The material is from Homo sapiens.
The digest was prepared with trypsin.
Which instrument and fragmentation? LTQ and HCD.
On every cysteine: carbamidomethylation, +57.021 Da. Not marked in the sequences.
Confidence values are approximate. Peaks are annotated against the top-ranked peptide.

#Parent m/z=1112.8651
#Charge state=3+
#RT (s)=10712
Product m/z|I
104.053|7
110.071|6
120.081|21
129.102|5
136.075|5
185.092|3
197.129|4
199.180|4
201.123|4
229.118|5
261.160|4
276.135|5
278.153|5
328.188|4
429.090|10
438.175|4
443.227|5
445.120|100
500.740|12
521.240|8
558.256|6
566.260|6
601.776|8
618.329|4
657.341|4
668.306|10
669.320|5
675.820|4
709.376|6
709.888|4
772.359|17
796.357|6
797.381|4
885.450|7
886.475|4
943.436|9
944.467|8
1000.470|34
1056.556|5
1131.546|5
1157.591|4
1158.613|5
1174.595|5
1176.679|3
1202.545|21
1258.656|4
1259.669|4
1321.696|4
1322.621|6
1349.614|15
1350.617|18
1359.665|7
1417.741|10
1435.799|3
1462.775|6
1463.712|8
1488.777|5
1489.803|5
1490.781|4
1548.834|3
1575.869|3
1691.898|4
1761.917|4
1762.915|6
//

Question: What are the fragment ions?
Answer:
278.153 → y2 +MK
521.240 → y4 +NE
668.306 → y5 +F
796.357 → y6 +Q
943.436 → y7 +F
1157.591 → y9 +TL
1359.665 → y11 +TT
443.227 → b5
558.256 → b6 +D
657.341 → b7 +V
772.359 → b8 +D
885.450 → b9 +I
1000.470 → b10 +D
500.740 → b10 2+
566.260 → b11 2+ +M
1202.545 → b12 +A
601.776 → b12 2+
1349.614 → b13 +F
129.102 → y1-H2O
201.123 → int. DI-CO
229.118 → int. DI
261.160 → int. FI
276.135 → int. FQ
328.188 → int. VDI
104.053 → imm. M
120.081 → imm. F
669.320 → y5 M+1
1158.613 → y9 M+1
1350.617 → b13 M+1

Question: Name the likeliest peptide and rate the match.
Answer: RAAGSDVDIDMAFILDSAETTTLFQFNEMK
How sure: 99%
Alternative assignments: -

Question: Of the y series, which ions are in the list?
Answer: y2, y4, y5, y6, y7, y9 and y11.

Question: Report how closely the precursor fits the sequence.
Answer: That is an error of +1.3 ppm, since the calculated m/z is 1112.8636.

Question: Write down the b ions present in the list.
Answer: b5, b6, b7, b8, b9, b10, b11, b12 and b13.